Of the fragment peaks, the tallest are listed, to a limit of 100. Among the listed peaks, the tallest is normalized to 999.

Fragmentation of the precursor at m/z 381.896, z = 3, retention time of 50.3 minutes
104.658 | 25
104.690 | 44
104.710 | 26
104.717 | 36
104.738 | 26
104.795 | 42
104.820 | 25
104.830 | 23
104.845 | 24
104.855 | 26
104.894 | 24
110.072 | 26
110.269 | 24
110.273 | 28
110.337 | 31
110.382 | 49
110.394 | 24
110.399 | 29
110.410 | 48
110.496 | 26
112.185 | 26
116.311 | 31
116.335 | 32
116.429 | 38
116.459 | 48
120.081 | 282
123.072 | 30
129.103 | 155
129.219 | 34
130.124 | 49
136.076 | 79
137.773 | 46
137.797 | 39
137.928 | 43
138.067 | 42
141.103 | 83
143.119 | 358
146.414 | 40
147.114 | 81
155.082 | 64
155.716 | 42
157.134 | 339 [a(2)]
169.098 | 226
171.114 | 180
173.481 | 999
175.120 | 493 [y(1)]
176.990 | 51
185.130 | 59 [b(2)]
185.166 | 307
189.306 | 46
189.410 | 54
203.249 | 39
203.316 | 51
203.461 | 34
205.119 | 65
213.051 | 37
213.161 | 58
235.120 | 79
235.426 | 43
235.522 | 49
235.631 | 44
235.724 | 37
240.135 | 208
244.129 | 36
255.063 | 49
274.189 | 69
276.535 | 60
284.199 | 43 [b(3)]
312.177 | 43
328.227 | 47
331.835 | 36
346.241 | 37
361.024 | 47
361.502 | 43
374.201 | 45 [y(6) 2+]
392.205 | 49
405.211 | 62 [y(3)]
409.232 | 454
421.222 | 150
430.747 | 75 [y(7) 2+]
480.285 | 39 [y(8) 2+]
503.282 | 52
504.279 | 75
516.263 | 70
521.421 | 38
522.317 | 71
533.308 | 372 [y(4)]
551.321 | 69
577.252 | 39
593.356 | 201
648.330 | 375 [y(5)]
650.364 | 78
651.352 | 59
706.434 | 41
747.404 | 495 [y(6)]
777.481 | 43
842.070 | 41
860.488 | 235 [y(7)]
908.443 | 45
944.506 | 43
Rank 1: LAVLVDKTER
Reliability: almost certain
Mods: none; Formula: C50H90N14O16; Calculated mass: 1142.6659 Da; Cleavages seen: 7 of 9; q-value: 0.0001; Protein's organism: Nitratidesulfovibrio vulgaris; Precursor neutral mass: 1142.666 Da; Order not shown by the fragments: L1-A2, T8-E9

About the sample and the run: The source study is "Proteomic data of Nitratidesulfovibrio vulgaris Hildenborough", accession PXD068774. The sample is from Nitratidesulfovibrio vulgaris str. Hildenborough. Sample conditions: strain: Hildenborough DSM 644; material: whole cell pellet; treatment: no sulfamethoxazole; dose: 0 µM; medium: hydrogen, acetate, sulfate; time: day 31, late stationary phase; extract: tryptic digest of crude extract. Proteins were proteolysed with trypsin. Mass spectrometer Orbitrap Fusion, fragmentation HCD.